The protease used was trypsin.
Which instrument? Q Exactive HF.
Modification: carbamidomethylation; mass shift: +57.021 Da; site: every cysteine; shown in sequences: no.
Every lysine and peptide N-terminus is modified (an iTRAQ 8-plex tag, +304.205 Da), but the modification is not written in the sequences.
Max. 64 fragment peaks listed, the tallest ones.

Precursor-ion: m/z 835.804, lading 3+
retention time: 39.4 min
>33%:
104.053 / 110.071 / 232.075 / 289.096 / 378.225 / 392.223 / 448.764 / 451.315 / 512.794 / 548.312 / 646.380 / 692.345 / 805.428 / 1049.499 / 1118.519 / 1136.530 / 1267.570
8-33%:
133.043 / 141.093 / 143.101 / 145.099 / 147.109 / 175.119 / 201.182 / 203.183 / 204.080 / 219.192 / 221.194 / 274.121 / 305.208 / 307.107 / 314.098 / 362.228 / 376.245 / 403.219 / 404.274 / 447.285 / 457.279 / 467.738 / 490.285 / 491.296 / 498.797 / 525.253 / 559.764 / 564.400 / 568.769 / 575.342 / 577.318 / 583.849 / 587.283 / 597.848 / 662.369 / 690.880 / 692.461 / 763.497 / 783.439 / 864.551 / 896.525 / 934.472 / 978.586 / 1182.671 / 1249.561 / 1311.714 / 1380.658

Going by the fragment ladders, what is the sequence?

Precursor record: m/z 835.804 | charge 3+ | neutral mass 2504.390 Da.

y ladder, read from the C-terminal end, beginning with water plus a proton (19.018):
y1 451.315: +432.297 = K(+304.21)
y2 564.400: +113.085 = L/I
y3 692.461: +128.061 = Q
y4 763.497: +71.036 = A
y5 864.551: +101.054 = T
y6 978.586: +114.035 = N
y8 1182.671: +204.085 = possibly F + G
y9 1311.714: +129.043 = E
MH+ exceeds the last y ion by 1193.68, corresponding to residues not identified by this step

b series read N-terminus first; origin at a proton (1.007):
b1 376.245: +375.238 = A with the terminal +304.21
b2 447.285: +71.040 = A
b3 575.342: +128.057 = Q
b4 646.380: +71.038 = A
b5 783.439: +137.059 = H
b6 896.525: +113.086 = L/I

The complement of y 1311.714 lies 298.17 from b 896.525: residues not identified by this step

Together the steps give AAQAHL(298.17 Da)E(204.085 Da)NTAQLK, with each open stretch written as its mass. Any L could be I.

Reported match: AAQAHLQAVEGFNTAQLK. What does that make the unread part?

- QAV: calculated 298.164, observed 298.17
- GF: calculated 204.090, observed 204.085
Peptide mass: 2504.396 Da (calculated).

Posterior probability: 99%
Annotation: 451.32 y1, 564.40 y2, 692.46 y3, 763.50 y4, 864.55 y5, 978.59 y6, 1182.67 y8, 1311.71 y9, 376.25 b1, 447.29 b2, 575.34 b3, 646.38 b4, 783.44 b5, 392.22 b5 2+, 896.53 b6, 448.76 b6 2+, 512.79 b7 2+, 548.31 b8 2+, 597.85 b9 2+, 662.37 b10 2+, 690.88 b11 2+, 110.07 imm. H